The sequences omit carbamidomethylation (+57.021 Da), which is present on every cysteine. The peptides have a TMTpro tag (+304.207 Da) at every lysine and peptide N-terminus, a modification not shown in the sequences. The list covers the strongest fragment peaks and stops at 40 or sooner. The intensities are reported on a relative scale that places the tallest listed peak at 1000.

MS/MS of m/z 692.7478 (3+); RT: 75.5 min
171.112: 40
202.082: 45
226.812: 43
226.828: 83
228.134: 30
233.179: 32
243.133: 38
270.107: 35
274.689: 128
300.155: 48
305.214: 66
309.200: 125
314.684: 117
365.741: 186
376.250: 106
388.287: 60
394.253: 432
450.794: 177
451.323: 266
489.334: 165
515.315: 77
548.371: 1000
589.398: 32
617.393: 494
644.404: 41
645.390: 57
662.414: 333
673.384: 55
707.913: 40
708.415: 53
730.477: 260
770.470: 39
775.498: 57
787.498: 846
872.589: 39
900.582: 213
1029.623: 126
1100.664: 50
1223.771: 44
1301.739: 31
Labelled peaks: 451.32 = y1 +K; 548.37 = y2 +P; 274.69 = y2++; 662.41 = y3 +N; 775.50 = y4 +I; 376.25 = b1 +A; 489.33 = b2 +L; 617.39 = b3 +Q; 730.48 = b4 +L; 787.50 = b5 +G; 900.58 = b6 +I; 1029.62 = b7 +E; 1100.66 = b8 +A; 1301.74 = b10 +SN; 644.40 = y3-H2O; 645.39 = y3-NH3; 770.47 = b5-NH3; 589.40 = a3; 872.59 = a6; 171.11 = internal-LG; 202.08 = internal-SN; 228.13 = internal-NI; 243.13 = internal-IE; 300.16 = internal-GIE; 305.21 = cleaved tag
Proposed sequence: ALQLGIEASNINPK
Chance of being right: 0.99
Could also be: none
Calculated monoisotopic mass: 2075.2236 Da
Precursor mass error: -1.0 ppm
Intensity explained: 74%
Backbone bonds with an ion: 12 of 13
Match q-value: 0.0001
Observed mass: 2075.222 Da
Residues the ladder does not order: S9-N10

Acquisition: The proteins underwent trypsin digestion. Tandem mass spectra were obtained on Orbitrap Fusion Lumos.